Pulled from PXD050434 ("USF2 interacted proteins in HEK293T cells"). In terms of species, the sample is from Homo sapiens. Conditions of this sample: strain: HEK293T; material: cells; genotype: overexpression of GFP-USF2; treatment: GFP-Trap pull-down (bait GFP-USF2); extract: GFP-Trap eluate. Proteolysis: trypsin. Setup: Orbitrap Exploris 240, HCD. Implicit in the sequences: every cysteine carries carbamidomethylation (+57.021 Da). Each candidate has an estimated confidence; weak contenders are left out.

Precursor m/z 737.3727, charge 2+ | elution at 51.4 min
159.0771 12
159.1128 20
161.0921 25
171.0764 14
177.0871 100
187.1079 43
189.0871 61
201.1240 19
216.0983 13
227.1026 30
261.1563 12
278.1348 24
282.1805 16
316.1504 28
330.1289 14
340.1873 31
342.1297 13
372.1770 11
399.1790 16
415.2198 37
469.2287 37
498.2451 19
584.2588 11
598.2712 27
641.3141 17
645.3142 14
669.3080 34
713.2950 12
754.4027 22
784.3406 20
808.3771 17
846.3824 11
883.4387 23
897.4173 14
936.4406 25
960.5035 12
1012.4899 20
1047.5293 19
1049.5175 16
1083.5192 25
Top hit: VSLDPELEEALTSA (confidence 0.99)
Molecular formula: C63H104N14O26
Intensity explained: 59%
Cleavages seen: 9 of 13
From protein: Tropomodulin-3 (TMOD3, Q9NYL9)
Protein's organism: Homo sapiens
Measured neutral mass: 1472.731 Da
Cleavage: one end was not made by the enzyme
Stretches of unproven order: V1-S2, L3-D4, P5-E6, S13-A14
What each peak is: 177.0871 [y2], 278.1348 [y3], 187.1079 [b2], 415.2198 [b4], 641.3141 [b6], 754.4027 [b7], 883.4387 [b8], 1012.4899 [b9], 1083.5192 [b10], 159.0771 [y2-18], 282.1805 [b3-18], 159.1128 [a2], 316.1504 [int(SLD)], 330.1289 [int(EEA)], 340.1873 [int(PEL)], 342.1297 [int(DPE)], 372.1770 [int(ELE)], 469.2287 [int(PELE)], 598.2712 [int(PELEE)], 669.3080 [int(PELEEA)]